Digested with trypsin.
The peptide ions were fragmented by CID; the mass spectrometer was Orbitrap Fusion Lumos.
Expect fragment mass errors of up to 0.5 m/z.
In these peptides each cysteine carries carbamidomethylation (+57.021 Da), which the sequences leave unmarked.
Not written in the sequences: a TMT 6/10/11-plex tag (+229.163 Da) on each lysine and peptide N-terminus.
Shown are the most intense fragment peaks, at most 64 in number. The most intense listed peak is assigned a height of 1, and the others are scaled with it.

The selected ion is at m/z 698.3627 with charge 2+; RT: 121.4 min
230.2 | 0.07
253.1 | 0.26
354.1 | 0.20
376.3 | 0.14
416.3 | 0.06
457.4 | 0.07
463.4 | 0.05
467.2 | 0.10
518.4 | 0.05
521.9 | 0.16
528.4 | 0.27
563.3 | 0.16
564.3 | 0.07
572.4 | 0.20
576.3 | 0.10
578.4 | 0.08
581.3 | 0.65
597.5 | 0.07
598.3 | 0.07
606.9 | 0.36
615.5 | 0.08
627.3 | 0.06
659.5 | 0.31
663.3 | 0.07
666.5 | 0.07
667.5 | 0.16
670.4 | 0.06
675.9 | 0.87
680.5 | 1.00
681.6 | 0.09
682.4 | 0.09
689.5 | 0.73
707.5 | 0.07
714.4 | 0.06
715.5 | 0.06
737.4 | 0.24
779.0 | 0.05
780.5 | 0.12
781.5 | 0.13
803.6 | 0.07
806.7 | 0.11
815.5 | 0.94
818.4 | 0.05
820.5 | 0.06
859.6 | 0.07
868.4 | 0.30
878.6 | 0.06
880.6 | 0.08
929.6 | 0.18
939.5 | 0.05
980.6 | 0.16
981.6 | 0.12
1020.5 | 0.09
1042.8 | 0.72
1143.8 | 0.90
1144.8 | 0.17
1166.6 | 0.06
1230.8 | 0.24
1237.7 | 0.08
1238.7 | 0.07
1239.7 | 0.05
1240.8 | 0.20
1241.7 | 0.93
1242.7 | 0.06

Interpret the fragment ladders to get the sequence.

From precursor m/z 698.3627 and charge 2+, the neutral mass comes to 1394.711 Da.

y series, read from the C-terminus, starting from water plus a proton (19.018):
y2 253.1: +234.1 = perhaps A + Y, or F + S, or H + P, or M(+15.99) + S (order unknown)
y3 354.1: +101.0 = T
y4 467.2: +113.1 = L/I
y5 581.3: +114.1 = N
y6 680.5: +99.2 = V
y7 737.4: +56.9 = G
y8 868.4: +131.0 = M
y9 939.5: +71.1 = A
The whole peptide (MH+) lies 456.2 above the last y ion, matching perhaps A + R, or L/I + N, or Q + V, after taking off the terminal +229.16 (order unknown)

Start at 1.007 (a proton) and follow the b series from the N-terminus:
b2 457.4: +456.4 = perhaps A + R, or L/I + N, or Q + V, after taking off the terminal +229.16 (order unknown)
b3 528.4: +71.0 = A
b4 659.5: +131.1 = M
b? 815.5: +156.0 = perhaps R, or G + V (order unknown)
b? 929.6: +114.1 = N
b? 1042.8: +113.2 = L/I
b? 1143.8: +101.0 = T
b? 1230.8: +87.0 = S
Delta (MH+ - H2O - last b): 146.9 = possibly F, or M(+15.99)

These singly charged ions give only part of the sequence: <gap 456.4>AMGVNLTS<gap 146.9>. L = Leu or Ile.

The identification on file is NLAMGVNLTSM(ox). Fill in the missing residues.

456.4: (tmt)-NL, 456.290 by calculation
146.9: M(ox), 147.035 by calculation
Peptide mass: 1394.710 Da (calculated).

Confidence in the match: 0.99
Peak labels:
ion	m/z
y2	253.1
y3	354.1
y4	467.2
y5	581.3
y6	680.5
y7	737.4
y8	868.4
y9	939.5
b2	457.4
b3	528.4
b4	659.5
b6	815.5
b7	929.6
b8	1042.8
b9	1143.8
b10	1230.8
y5-18	563.3
y6-17	663.3
parent-18^2	689.5
y6 iso1	681.6
b9 iso1	1144.8